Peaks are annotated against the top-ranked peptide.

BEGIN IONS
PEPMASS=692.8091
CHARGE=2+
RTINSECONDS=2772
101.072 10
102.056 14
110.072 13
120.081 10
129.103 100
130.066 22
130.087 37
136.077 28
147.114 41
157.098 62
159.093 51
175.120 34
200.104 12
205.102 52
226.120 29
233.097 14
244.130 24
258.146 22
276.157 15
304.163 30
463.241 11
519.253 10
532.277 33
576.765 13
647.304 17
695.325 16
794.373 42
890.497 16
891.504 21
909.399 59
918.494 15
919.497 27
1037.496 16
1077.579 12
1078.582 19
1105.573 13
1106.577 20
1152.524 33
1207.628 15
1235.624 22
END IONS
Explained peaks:
* 175.12 = y1 +R
* 304.16 = y2 +E
* 532.28 = y4 +VE
* 647.30 = y5 +D
* 794.37 = y6 +F
* 909.40 = y7 +D
* 1037.50 = y8 +K
* 519.25 = y8^2
* 1152.52 = y9 +D
* 576.77 = y9^2
* 233.10 = b2 +TM
* 205.10 = a2
* 102.06 = imm(E)
* 120.08 = imm(F)
Interpretation: TMDKDFDVEER (99%)
Modified residues: none | Formula: C57H89N15O23S | Share of listed intensity explained: 36% | Bonds covered: 8 of 10 | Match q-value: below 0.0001 | Source protein: Regulator of cytoskeleton and endocytosis RVS161 (RVS161, Q5AFE4) | Location: 25-35 | Taxon: Candida albicans | Residues whose order the peaks leave open: T1-M2, V8-E9

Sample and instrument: The origin of the sample is Candida albicans. Proteins were proteolysed with trypsin. The instrument in this experiment was LTQ Orbitrap Elite; ions were fragmented by HCD.